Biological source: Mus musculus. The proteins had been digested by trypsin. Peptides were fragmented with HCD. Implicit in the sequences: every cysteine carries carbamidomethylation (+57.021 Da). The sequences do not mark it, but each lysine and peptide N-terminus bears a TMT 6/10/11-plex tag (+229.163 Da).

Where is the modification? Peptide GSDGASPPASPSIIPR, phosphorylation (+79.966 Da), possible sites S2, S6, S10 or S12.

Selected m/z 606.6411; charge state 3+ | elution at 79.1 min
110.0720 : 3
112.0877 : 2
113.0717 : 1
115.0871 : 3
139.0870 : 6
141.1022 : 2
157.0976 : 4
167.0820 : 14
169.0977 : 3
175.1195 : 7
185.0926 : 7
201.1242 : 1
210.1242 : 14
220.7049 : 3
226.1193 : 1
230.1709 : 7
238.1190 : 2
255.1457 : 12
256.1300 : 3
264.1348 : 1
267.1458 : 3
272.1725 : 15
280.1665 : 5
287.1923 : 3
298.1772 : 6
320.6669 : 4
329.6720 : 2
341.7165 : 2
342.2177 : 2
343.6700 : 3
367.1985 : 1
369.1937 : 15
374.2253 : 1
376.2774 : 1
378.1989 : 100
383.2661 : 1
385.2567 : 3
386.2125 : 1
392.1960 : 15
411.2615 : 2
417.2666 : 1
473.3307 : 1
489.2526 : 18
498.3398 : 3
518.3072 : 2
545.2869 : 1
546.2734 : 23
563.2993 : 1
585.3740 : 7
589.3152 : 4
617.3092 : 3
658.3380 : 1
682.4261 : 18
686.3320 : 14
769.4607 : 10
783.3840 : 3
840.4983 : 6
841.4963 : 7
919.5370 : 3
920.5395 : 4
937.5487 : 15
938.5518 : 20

The evidence from b(3) at 489.2526, b(4) at 546.2734 and b(5) at 617.3092 fits S6 and not S2. y(7) at 769.4607, y(8) at 840.4983 and y(9) at 937.5487 can be matched with the modification on S6, but not with it on S10. On the basis of y(6) at 682.4261, y(7) at 769.4607 and y(9) at 937.5487, the site that fits is S6, not S12. The position is S6, as in GSDGAS(+79.97)PPASPSIIPR.

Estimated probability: 0.99
Labelled peaks: 175.1195 [y(1)], 272.1725 [y(2)], 385.2567 [y(3)], 498.3398 [y(4)], 585.3740 [y(5)], 682.4261 [y(6)], 341.7165 [y(6)^2+], 769.4607 [y(7)], 840.4983 [y(8)], 937.5487 [y(9)], 287.1923 [b(1)], 374.2253 [b(2)], 489.2526 [b(3)], 546.2734 [b(4)], 617.3092 [b(5)], 255.1457 [y(2)-NH3], 919.5370 [y(9)-H2O], 686.3320 [b(6)-H3PO4], 783.3840 [b(7)-H3PO4], 589.3152 [a(5)], 238.1190 [int(PAS-H2O)], 256.1300 [int(PAS)], 280.1665 [int(PSI-H2O)], 298.1772 [int(PSI)], 411.2615 [int(PSII)], 112.0877 [immonium R-NH3], 230.1709 [intact tag]